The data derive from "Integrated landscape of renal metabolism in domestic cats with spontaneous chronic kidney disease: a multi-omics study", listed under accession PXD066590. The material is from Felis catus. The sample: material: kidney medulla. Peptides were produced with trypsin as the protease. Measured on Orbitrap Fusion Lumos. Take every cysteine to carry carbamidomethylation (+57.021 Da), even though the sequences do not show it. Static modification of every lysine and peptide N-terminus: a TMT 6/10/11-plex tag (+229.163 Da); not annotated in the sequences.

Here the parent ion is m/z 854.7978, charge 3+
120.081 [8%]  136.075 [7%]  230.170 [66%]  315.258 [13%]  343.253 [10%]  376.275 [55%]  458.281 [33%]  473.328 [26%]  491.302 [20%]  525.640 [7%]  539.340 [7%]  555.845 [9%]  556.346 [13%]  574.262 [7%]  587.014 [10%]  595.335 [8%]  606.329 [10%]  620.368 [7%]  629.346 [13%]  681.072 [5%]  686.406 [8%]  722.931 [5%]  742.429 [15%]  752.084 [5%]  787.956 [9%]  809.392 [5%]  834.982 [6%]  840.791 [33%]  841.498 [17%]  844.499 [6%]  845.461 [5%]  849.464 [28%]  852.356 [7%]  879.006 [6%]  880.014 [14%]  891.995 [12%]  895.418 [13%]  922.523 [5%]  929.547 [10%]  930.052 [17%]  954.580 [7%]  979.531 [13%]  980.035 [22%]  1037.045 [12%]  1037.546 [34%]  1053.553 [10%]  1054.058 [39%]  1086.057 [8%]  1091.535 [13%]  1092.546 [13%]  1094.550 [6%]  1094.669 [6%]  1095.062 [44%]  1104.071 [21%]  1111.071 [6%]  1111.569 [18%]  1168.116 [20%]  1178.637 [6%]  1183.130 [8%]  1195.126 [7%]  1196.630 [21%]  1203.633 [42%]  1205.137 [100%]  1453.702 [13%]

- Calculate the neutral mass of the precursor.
  The expression (m/z − 1.00728) × 3 evaluates to 2561.372 Da.

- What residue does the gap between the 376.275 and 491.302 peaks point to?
  The separation is 115.027, consistent with aspartate (D) at residue mass 115.027.

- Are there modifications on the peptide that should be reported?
  No reportable modification.

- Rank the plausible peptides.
  IDGNLVIRPYTPVSSDDDK
Reliability: very strong
Could also be: none in contention

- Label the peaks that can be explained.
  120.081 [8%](unknown)  136.075 [7%](Imm-Y)  230.170 [66%](cleaved tag)  315.258 [13%](a1)  343.253 [10%](b1)  376.275 [55%](y1)  458.281 [33%](b2)  473.328 [26%](unknown)  491.302 [20%](y2)  525.640 [7%](unknown)  539.340 [7%](unknown)  555.845 [9%](b8^2)  556.346 [13%](unknown)  574.262 [7%](unknown)  587.014 [10%](unknown)  595.335 [8%](unknown)  606.329 [10%](y3)  620.368 [7%](unknown)  629.346 [13%](b4)  681.072 [5%](unknown)  686.406 [8%](unknown)  722.931 [5%](unknown)  742.429 [15%](b5)  752.084 [5%](unknown)  787.956 [9%](unknown)  809.392 [5%](unknown)  834.982 [6%](unknown)  840.791 [33%](unknown)  841.498 [17%](b6)  844.499 [6%](unknown)  845.461 [5%](unknown)  849.464 [28%](unknown)  852.356 [7%](unknown)  879.006 [6%](unknown)  880.014 [14%](unknown)  891.995 [12%](unknown)  895.418 [13%](y6)  922.523 [5%](unknown)  929.547 [10%](unknown)  930.052 [17%](unknown)  954.580 [7%](b7)  979.531 [13%](unknown)  980.035 [22%](unknown)  1037.045 [12%](unknown)  1037.546 [34%](unknown)  1053.553 [10%](unknown)  1054.058 [39%](unknown)  1086.057 [8%](unknown)  1091.535 [13%](y8)  1092.546 [13%](y8 iso1)  1094.550 [6%](unknown)  1094.669 [6%](unknown)  1095.062 [44%](unknown)  1104.071 [21%](unknown)  1111.071 [6%](unknown)  1111.569 [18%](unknown)  1168.116 [20%](unknown)  1178.637 [6%](unknown)  1183.130 [8%](unknown)  1195.126 [7%](unknown)  1196.630 [21%](unknown)  1203.633 [42%](unknown)  1205.137 [100%](unknown)  1453.702 [13%](unknown)

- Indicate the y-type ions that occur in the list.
  y1, y2, y3, y6 and y8.

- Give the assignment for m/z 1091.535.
  m/z 1091.535 is y8: the last 8 residues (PVSSDDDK), charge 1+.

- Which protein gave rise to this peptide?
  NADH-cytochrome b5 reductase (CYB5R3, A0A1W7GKK0), residues 62 to 80; the same sequence is also encoded elsewhere (other genes: 1).

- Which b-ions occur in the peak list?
  b1, b2, b4, b5, b6, b7 and b8.